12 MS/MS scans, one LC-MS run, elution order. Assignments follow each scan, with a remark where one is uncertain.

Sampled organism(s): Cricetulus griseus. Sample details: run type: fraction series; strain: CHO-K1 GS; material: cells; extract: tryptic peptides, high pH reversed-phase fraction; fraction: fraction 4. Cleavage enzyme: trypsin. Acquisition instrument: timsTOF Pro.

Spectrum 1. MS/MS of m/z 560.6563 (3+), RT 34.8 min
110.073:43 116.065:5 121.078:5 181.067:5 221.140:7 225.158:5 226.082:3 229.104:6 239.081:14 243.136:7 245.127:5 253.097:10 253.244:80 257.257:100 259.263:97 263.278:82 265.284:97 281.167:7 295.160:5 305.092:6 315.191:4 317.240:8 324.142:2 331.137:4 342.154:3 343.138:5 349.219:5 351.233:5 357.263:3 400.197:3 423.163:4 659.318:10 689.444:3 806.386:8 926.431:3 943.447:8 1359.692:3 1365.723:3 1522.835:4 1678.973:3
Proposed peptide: [TMTpro]-K[TMTpro]HFGAGGNQR 0.90
Modified residues: a TMTpro tag on the N-terminus and a TMTpro tag on K1
Monoisotopic mass: 1678.9513 Da
Explained intensity: 11%
Residues whose order the peaks leave open: G4-R10
Peak annotations: 110.073 Imm-H, 400.197 y3-17, 659.318 y7, 806.386 y8, 926.431 y9-17, 943.447 y9

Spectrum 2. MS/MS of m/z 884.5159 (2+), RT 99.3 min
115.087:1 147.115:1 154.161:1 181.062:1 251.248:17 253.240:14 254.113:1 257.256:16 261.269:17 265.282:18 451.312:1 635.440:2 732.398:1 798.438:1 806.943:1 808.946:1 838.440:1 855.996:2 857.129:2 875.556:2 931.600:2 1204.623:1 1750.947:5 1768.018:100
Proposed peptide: [TMTpro]-GGPFSSPQAALK[TMTpro] 0.90
Modified residues: a TMTpro tag on the N-terminus and a TMTpro tag on K12
Monoisotopic mass: 1767.0176 Da
Explained intensity: 51%
Residues whose order the peaks leave open: G1-S6, P7-A9
Peak annotations: 451.312 y1, 635.440 y3, 732.398 b5-18, 931.600 y6, 1204.623 b10, 1768.018 precursor

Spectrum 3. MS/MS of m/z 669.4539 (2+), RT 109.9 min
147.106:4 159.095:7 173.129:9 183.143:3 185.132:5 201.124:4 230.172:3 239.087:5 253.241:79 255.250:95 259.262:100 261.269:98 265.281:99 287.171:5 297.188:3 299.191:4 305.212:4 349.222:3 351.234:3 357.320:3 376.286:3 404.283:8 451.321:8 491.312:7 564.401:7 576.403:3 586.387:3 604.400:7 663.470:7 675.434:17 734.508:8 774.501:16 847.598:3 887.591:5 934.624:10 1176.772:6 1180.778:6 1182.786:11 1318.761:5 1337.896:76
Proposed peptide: [TMTpro]-VSIAVIK[TMTpro] 0.85; or other 0.15
Modified residues: a TMTpro tag on the N-terminus and a TMTpro tag on K7
Monoisotopic mass: 1336.8939 Da
Explained intensity: 25%
Residues whose order the peaks leave open: none
Peak annotations: 305.212 tag ion, 376.286 a1, 404.283 b1, 451.321 y1, 491.312 b2, 564.401 y2, 576.403 a3, 586.387 b3-18, 604.400 b3, 663.470 y3, 675.434 b4, 734.508 y4, 774.501 b5, 847.598 y5, 887.591 b6, 934.624 y6, 1337.896 precursor

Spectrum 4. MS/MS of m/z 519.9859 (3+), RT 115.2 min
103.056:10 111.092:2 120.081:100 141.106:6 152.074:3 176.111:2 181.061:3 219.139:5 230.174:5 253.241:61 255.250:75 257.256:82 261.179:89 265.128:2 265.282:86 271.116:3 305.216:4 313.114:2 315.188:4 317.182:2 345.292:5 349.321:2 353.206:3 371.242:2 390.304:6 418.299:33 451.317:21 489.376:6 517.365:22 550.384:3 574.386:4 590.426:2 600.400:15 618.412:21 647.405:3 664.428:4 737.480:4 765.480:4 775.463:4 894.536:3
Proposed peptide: [TMTpro]-LVTFENVK[TMTpro] 0.99
Modified residues: a TMTpro tag on the N-terminus and a TMTpro tag on K8
Monoisotopic mass: 1556.9423 Da
Explained intensity: 35%
Residues whose order the peaks leave open: none
Peak annotations: 120.081 Imm-F, 305.216 tag ion, 390.304 a1, 418.299 b1, 451.317 y1, 489.376 a2, 517.365 b2, 550.384 y2, 600.400 b3-18, 618.412 b3, 647.405 y3-17, 664.428 y3, 737.480 a4, 765.480 b4, 775.463 y4-18

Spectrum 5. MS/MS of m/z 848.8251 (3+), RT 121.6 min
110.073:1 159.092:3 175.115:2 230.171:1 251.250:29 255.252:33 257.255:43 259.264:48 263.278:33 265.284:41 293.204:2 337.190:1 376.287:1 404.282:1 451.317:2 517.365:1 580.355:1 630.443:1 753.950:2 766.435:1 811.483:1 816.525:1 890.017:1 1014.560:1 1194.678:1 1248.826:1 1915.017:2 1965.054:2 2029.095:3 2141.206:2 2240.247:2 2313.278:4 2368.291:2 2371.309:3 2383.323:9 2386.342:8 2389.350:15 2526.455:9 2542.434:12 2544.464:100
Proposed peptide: [TMTpro]-VIIWK[TMTpro]EENGTWEK[TMTpro] 0.90
Modified residues: a TMTpro tag on the N-terminus, a TMTpro tag on K5 and a TMTpro tag on K13
Monoisotopic mass: 2543.4569 Da
Explained intensity: 29%
Residues whose order the peaks leave open: N8-T10
Peak annotations: 159.092 Imm-W, 376.287 a1, 404.282 b1, 451.317 y1, 517.365 b2, 580.355 y2, 630.443 b3, 753.950 b7^2, 766.435 y3, 816.525 b4, 890.017 b10^2, 1014.560 y11^2, 1248.826 b5, 1915.017 y10, 2141.206 y12, 2544.464 precursor

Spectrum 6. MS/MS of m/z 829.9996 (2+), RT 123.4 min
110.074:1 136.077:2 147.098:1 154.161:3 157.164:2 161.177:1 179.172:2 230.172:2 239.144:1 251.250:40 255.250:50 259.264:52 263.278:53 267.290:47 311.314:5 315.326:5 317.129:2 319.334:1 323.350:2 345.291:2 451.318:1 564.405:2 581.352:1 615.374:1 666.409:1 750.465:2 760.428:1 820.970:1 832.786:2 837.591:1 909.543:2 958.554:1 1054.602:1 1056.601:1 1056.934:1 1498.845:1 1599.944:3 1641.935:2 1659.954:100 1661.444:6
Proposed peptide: [TMTpro]-ISQLYGELK[TMTpro] 0.90
Modified residues: a TMTpro tag on the N-terminus and a TMTpro tag on K9
Monoisotopic mass: 1657.9900 Da
Explained intensity: 3%
Residues whose order the peaks leave open: I1-Y5, G6-E7
Peak annotations: 136.077 Imm-Y, 451.318 y1, 564.405 y2, 615.374 b3-18, 750.465 y4, 909.543 b5

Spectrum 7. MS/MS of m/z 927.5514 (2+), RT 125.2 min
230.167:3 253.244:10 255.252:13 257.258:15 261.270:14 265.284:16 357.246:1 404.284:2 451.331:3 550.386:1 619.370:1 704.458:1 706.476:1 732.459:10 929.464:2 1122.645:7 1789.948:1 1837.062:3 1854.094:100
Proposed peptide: [TMTpro]-VNTIPGFDGVVK[TMTpro] 0.90
Modified residues: a TMTpro tag on the N-terminus and a TMTpro tag on K12
Monoisotopic mass: 1853.0908 Da
Explained intensity: 60%
Residues whose order the peaks leave open: N2-T3, P5-D8, G9-V10, V11-K12
Peak annotations: 404.284 b1, 550.386 y2, 619.370 b3, 704.458 a4, 706.476 y4, 732.459 b4, 1122.645 y8, 1854.094 precursor

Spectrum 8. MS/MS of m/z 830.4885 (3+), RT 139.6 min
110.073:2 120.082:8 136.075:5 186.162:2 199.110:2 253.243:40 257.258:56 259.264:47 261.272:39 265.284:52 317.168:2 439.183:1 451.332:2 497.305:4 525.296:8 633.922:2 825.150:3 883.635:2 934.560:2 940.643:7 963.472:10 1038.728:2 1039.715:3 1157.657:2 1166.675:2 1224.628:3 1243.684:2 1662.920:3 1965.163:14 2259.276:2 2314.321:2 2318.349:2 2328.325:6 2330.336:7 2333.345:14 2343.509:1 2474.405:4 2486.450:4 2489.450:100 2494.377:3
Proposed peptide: [TMTpro]-GYPPEDIFNLVGK[TMTpro]K[TMTpro] 0.90
Modified residues: a TMTpro tag on the N-terminus, a TMTpro tag on K13 and a TMTpro tag on K14
Monoisotopic mass: 2488.4511 Da
Explained intensity: 35%
Residues whose order the peaks leave open: G1-Y2, P4-D6, I7-F8, N9-L10, G12-K14
Peak annotations: 120.082 Imm-F, 136.075 Imm-Y, 497.305 a2, 525.296 b2, 633.922 y6^2, 934.560 y11^2, 940.643 y3, 963.472 b6, 1039.715 y4, 1965.163 y12, 2489.450 precursor

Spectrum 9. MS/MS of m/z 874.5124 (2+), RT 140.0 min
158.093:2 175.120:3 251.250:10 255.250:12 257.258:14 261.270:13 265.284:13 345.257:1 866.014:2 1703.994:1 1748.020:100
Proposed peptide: [TMTpro]-TLGLTVSLIQDAGR 0.60; or other 0.40
Peak annotations: 158.093 y1-17, 175.120 y1, 866.014 precursor-17^2, 1748.020 precursor

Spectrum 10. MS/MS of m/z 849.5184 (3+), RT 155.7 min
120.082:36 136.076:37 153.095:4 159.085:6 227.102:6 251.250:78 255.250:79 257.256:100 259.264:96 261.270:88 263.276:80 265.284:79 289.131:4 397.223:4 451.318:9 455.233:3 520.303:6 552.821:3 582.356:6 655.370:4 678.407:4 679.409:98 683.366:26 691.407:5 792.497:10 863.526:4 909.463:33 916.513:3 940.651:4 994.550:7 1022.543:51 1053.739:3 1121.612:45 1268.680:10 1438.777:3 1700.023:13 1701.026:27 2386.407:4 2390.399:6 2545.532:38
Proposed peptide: [TMTpro]-SVLSGGLDALEFIGK[TMTpro]K[TMTpro] 0.30; or [TMTpro]-SVISGGLDALEFIGK[TMTpro]K[TMTpro] 0.30; or other 0.40
Peak annotations, taking the likeliest candidate: 120.082 Imm-F, 451.318 y1, 940.651 y3, 1053.739 y4

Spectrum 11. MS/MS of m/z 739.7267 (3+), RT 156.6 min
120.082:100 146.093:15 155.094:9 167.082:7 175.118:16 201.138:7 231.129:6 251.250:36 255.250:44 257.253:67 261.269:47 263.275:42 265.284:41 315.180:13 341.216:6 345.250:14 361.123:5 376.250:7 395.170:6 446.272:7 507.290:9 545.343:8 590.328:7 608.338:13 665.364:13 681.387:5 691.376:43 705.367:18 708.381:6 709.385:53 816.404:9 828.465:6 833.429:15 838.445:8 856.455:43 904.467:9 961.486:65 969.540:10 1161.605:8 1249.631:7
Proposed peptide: [TMTpro]-AMTTFLSSLGAQC[Carbamidomethyl]VIASR 0.99
Modified residues: a TMTpro tag on the N-terminus and carbamidomethylation on C13
Monoisotopic mass: 2216.1618 Da
Explained intensity: 55%
Residues whose order the peaks leave open: S8-L9, I15-S17
Peak annotations: 120.082 Imm-F, 175.118 y1, 315.180 y3-18, 376.250 b1, 446.272 y4, 507.290 b2, 545.343 y5, 590.328 b3-18, 608.338 b3, 681.387 a4, 691.376 b4-18, 705.367 y6, 709.385 b4, 816.404 y7-17, 828.465 a5, 833.429 y7, 838.445 b5-18, 856.455 b5, 904.467 y8, 961.486 y9, 969.540 b6, 1161.605 y11

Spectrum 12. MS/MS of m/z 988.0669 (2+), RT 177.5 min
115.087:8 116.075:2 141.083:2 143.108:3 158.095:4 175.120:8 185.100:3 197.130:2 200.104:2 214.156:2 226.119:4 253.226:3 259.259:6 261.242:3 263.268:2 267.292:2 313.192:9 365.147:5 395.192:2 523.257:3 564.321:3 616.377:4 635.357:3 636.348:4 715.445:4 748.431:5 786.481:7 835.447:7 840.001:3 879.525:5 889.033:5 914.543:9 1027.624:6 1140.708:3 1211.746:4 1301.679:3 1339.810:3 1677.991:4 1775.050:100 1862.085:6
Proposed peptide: [Acetyl]-ASPPQLQALLQAVNTLLR 0.99
Modified residues: acetylation on the N-terminus
Monoisotopic mass: 1974.1262 Da
Explained intensity: 64%
Residues whose order the peaks leave open: Q5-L6, N14-L17
Peak annotations: 175.120 y1, 200.104 int. QA, 226.119 int. PQ, 395.192 b4, 616.377 y5, 715.445 y6, 786.481 y7, 914.543 y8, 1027.624 y9, 1140.708 y10, 1211.746 y11, 1339.810 y12, 1677.991 y15, 1775.050 y16, 1862.085 y17